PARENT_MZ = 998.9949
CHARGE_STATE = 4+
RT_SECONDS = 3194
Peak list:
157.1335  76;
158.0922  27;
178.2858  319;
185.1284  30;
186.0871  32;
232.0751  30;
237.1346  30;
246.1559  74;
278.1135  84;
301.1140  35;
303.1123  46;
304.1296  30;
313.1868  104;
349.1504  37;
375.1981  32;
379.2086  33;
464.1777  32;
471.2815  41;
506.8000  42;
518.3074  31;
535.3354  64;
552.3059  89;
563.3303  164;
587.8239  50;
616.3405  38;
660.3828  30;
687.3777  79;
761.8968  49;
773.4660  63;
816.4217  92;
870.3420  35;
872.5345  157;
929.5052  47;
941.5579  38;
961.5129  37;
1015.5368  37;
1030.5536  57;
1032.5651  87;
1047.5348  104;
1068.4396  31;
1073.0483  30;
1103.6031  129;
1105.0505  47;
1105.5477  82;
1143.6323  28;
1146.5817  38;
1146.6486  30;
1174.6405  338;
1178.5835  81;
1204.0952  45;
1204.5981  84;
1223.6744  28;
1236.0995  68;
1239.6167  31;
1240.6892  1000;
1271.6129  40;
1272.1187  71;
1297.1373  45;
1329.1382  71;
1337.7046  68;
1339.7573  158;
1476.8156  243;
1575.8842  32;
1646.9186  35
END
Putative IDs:
1) AIQLHPLVC(cam)AAYNADFDGDQM(ox)AVHVPLTLEAQLEAR | secure
Modifications: carbamidomethylation on C9 and oxidation on M21
Monoisotopic mass: 3991.9561 Da
Error: -1.4 ppm
Intensity explained: 87%
Bond coverage: 29 of 35
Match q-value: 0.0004
From protein: DNA-directed RNA polymerase subunit beta' (rpoC, P0A8T8)
Residues: 446-481
Annotated peaks: 157.1335 is a2, 158.0922 is y1-17, 185.1284 is b2, 186.0871 is NA internal, 232.0751 is C(cam)A internal, 237.1346 is VH internal, 246.1559 is y2, 278.1135 is YN internal, 301.1140 is NAD internal, 303.1123 is C(cam)AA internal, 313.1868 is b3, 349.1504 is AYN internal, 375.1981 is y3, 379.2086 is QLH internal, 464.1777 is YNAD internal, 535.3354 is a5, 552.3059 is b10(2+), 563.3303 is b5, 587.8239 is b11(2+), 616.3405 is y5, 660.3828 is b6, 687.3777 is y6, 761.8968 is b14(2+), 773.4660 is b7, 816.4217 is y7, 872.5345 is b8, 929.5052 is y8, 961.5129 is y17(2+), 1015.5368 is b9-17, 1030.5536 is y9, 1032.5651 is b9, 1047.5348 is y19(2+), 1073.0483 is y20-64(2+), 1103.6031 is b10, 1105.0505 is y20(2+), 1105.5477 is y20(2+) 13C, 1143.6323 is y10, 1146.5817 is y21-64(2+), 1146.6486 is a11, 1174.6405 is b11, 1178.5835 is y21(2+), 1204.0952 is y22-64(2+), 1204.5981 is y22-64(2+) 13C, 1236.0995 is y22(2+), 1239.6167 is y23-64(2+), 1240.6892 is y11, 1271.6129 is y23(2+), 1272.1187 is y23(2+) 13C, 1337.7046 is b12, 1339.7573 is y12, 1476.8156 is y13, 1575.8842 is y14, 1646.9186 is y15

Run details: Material from Escherichia coli was analysed. Anti-FLAG pulldown with TEV elution; sulfo-SDA crosslinking (50-1000 µM) with UV stimulation at 365 nm; LysC/trypsin digestion; Superdex peptide SEC fractionation; nanoLC on 50 cm EASY-Spray C18; Orbitrap Fusion Lumos DDA with HCD; xiSEARCH. Experimental condition: run type: fraction series; strain: K12; material: affinity pull-down eluate from cell lysate; genotype: SPA-tagged nusG; treatment: anti-FLAG pull-down, bait NusG; extract: sulfo-SDA crosslinked tryptic peptides, peptide size exclusion fraction; fraction: SEC fraction 06. Digestion was done with trypsin. Analysis was carried out on Orbitrap Fusion Lumos.